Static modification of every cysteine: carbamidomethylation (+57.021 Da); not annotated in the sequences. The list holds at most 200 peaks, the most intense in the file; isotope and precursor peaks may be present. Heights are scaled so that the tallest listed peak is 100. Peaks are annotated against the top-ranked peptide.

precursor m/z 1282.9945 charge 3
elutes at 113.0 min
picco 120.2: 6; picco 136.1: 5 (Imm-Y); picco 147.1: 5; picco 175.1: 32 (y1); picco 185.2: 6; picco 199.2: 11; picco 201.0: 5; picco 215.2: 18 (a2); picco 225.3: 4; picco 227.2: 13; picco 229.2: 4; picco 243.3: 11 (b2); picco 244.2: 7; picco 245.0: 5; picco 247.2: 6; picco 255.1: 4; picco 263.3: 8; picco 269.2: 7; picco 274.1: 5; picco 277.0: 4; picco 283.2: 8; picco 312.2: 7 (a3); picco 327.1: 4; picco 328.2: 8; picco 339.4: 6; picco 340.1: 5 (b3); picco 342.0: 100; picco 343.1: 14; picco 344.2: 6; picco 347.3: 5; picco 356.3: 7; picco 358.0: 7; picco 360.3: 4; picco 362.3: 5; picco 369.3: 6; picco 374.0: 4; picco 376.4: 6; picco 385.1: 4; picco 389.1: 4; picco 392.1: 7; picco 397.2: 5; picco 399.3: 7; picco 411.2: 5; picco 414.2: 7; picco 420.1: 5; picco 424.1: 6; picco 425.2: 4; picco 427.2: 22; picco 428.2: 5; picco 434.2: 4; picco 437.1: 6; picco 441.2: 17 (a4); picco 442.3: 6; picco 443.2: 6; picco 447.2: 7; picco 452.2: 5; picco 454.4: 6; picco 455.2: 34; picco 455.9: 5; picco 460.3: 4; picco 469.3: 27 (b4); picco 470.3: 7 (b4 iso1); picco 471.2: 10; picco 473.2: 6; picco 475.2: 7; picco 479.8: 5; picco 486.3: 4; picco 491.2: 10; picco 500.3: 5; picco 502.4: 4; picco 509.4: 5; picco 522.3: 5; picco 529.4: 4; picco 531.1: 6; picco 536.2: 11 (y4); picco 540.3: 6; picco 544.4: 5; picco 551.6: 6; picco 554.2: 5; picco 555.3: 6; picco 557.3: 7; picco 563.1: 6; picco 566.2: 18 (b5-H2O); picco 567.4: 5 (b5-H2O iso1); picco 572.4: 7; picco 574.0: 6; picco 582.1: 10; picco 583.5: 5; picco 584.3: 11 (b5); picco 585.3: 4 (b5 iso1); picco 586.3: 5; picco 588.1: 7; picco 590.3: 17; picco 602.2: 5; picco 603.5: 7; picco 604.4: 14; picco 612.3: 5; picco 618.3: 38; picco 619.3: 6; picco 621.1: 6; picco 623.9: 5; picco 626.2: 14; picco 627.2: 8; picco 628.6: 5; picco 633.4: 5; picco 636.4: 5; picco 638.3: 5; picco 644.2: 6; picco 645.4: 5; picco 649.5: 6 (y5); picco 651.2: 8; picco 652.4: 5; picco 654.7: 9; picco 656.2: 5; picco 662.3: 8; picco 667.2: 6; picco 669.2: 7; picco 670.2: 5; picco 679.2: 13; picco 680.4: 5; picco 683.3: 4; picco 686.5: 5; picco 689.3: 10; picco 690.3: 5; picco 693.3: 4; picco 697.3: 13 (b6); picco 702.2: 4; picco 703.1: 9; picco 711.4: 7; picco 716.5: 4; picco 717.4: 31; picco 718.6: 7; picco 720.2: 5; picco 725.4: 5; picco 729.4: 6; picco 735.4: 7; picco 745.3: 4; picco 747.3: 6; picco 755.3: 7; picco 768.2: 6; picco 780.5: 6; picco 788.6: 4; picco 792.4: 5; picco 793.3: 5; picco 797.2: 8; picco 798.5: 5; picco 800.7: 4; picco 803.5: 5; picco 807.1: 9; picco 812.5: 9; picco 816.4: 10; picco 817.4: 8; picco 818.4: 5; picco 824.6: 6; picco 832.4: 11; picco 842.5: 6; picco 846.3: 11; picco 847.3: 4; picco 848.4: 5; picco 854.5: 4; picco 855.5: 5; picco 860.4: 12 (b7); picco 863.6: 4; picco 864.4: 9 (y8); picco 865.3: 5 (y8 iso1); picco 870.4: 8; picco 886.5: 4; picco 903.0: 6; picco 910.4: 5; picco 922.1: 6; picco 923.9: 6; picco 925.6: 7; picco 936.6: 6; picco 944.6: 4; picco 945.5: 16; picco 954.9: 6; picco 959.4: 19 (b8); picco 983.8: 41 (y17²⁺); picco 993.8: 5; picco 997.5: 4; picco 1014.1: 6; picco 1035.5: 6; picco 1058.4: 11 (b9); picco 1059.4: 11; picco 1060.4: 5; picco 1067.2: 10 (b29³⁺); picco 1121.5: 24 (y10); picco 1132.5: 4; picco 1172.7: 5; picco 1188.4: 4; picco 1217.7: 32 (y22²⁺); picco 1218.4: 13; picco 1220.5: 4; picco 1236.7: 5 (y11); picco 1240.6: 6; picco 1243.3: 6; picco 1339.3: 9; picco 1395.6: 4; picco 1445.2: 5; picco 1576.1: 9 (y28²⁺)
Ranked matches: {"ELPEDIYVVIEIPANADPIKYEVDKESGALFVDR": 0.90}
Mods: none; Elemental formula: C175H272N40O57; Explained intensity: 23%; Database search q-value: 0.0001; Precursor neutral mass: 3845.962 Da; Stretches of unproven order: E1-L2, I10-I12, P13-D17, P18-V23, K25-E26, S27-A29, F31-D33

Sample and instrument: The biological source of the sample is Salmonella phage SPN3US. Protein cleavage by trypsin. Acquisition instrument: Orbitrap Fusion Lumos. Fragment masses are of low resolution, good to about 0.5 m/z.